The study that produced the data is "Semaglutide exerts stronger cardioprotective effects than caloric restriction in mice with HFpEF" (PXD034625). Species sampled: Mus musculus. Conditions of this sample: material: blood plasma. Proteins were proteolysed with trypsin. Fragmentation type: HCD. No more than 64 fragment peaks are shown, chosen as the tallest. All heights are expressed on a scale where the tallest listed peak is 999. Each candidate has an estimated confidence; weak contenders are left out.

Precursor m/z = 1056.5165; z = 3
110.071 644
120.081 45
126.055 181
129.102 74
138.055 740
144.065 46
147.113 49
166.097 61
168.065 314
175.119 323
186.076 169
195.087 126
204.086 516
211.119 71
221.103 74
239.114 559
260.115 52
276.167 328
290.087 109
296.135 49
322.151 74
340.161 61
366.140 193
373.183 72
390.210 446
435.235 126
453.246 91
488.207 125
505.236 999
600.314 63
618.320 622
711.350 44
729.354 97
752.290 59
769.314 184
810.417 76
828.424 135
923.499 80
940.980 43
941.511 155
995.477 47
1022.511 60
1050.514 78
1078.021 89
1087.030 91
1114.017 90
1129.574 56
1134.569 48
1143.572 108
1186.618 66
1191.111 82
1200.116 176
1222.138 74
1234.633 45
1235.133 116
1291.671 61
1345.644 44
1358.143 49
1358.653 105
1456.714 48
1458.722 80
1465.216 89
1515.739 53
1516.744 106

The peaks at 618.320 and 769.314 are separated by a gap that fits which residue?
The match is cysteine (C) with trioxidation: gap 150.994, residue mass 150.994.

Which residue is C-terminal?
R = arginine.

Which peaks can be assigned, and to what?
505.236 -> y4, 110.071 -> imm H, 618.320 -> y5, 239.114 -> b2, 390.210 -> y3, 276.167 -> y2, 175.119 -> y1, 769.314 -> y6, 1200.116 -> b20²⁺, 941.511 -> b8, 828.424 -> b7, 435.235 -> b4-H2O, 488.207 -> y4-NH3, 1143.572 -> b19²⁺, 1358.653 -> y22²⁺ iso1, 729.354 -> b6, 453.246 -> b4, 1087.030 -> b18²⁺, 1114.017 -> y18²⁺, 1465.216 -> y24²⁺, 1078.021 -> b18-H2O²⁺, 1191.111 -> b20-H2O²⁺, 923.499 -> b8-H2O, 1050.514 -> precursor-H2O³⁺, 810.417 -> b7-H2O, 322.151 -> b3-H2O, 221.103 -> b2-H2O, 373.183 -> y3-NH3, 211.119 -> a2, 600.314 -> b5, 340.161 -> b3, 1022.511 -> b17²⁺, 752.290 -> y6-NH3, 1515.739 -> y25²⁺, 1358.143 -> y22²⁺, 1134.569 -> b19-H2O²⁺, 1456.714 -> y24-NH3²⁺, 995.477 -> y8, 120.081 -> imm F, 711.350 -> b6-H2O, 940.980 -> b16²⁺

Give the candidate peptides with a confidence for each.
HTTIFEVLPEKADRDQYELLC(triox)LDNTR
Reliability: probable

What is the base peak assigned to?
m/z: 505.236 | Ion: y4 | Description: the last 4 residues (DNTR), charge 1+

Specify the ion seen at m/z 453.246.
m/z: 453.246 | Ion: b4 | Description: the first 4 residues (HTTI), charge 1+

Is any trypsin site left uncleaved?
2 skipped, after K11 and R14.